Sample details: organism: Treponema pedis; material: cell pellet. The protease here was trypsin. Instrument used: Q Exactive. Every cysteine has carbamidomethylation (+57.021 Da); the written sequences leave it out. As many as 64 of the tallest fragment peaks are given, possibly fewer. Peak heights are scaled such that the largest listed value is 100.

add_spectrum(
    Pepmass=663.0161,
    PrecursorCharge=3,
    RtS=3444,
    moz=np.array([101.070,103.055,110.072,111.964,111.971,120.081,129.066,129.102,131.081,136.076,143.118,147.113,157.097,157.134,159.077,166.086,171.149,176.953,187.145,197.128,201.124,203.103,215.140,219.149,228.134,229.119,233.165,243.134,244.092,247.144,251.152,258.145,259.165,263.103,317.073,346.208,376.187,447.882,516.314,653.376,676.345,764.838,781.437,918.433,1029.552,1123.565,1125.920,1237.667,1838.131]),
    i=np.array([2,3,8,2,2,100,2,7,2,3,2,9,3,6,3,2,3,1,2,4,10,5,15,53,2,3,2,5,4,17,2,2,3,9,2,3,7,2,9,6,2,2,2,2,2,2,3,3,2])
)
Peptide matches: {"FVEIFDLNEVQHGIGAAK": "99%"}
Modified residues: none
Elemental formula: C91H139N23O27
Monoisotopic mass: 1986.0211 Da
Matched intensity: 79%
Bonds covered: 8 of 17
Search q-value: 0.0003
Protein match: Adenosine deaminase (TPE_0783, S6A863)
Residues: 197-214
Ion assignments:
| m/z | ion |
|---|---|
| 101.070 | imm(Q) |
| 110.072 | imm(H) |
| 120.081 | imm(F) |
| 129.066 | int. GA |
| 129.102 | y1-H2O |
| 147.113 | y1 |
| 201.124 | y2-NH3 |
| 215.140 | int. EI-CO |
| 219.149 | a2 |
| 228.134 | int. LN |
| 229.119 | int. VE |
| 243.134 | int. EI |
| 244.092 | int. NE |
| 247.144 | b2 |
| 263.103 | int. FD |
| 346.208 | y4 |
| 376.187 | b3 |
| 516.314 | y6 |
| 653.376 | y7 |
| 676.345 | y13(2+) |
| 781.437 | y8 |